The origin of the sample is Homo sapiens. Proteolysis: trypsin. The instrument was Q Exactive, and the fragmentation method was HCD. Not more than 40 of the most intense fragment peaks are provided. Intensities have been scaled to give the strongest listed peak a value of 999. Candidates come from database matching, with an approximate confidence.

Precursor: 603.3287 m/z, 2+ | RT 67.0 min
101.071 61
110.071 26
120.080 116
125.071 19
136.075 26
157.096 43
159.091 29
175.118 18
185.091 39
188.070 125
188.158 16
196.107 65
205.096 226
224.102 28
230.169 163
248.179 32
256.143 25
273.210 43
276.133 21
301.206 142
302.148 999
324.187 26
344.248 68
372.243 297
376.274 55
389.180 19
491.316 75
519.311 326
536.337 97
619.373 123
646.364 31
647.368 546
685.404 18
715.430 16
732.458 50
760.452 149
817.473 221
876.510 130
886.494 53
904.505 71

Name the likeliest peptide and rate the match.
[TMT6plex]-AAFQLGSPW
P(correct): 99%
Also possible: nothing close

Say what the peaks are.
Imm-Q at 101.071; Imm-F at 120.080; internal SP-28 at 157.096; Imm-W at 159.091; internal SP at 185.091; y(1) at 205.096; intact tag at 230.169; a(1) at 273.210; internal FQ at 276.133; b(1) at 301.206; y(2) at 302.148; a(2) at 344.248; b(2) at 372.243; y(3) at 389.180; a(3) at 491.316; b(3) at 519.311; a(4) at 619.373; b(4) at 647.368; a(5) at 732.458; b(5) at 760.452; b(6) at 817.473; a(7) at 876.510; b(7)-18 at 886.494; b(7) at 904.505

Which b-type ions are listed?
b1, b2, b3, b4, b5, b6 and b7.

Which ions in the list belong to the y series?
y1, y2 and y3.

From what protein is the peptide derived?
Aldehyde dehydrogenase, mitochondrial (ALDH2, P05091), residues 85 to 93.

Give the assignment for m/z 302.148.
The annotation at m/z 302.148 is y(2), which stands for the last 2 residues (PW), charge 1+.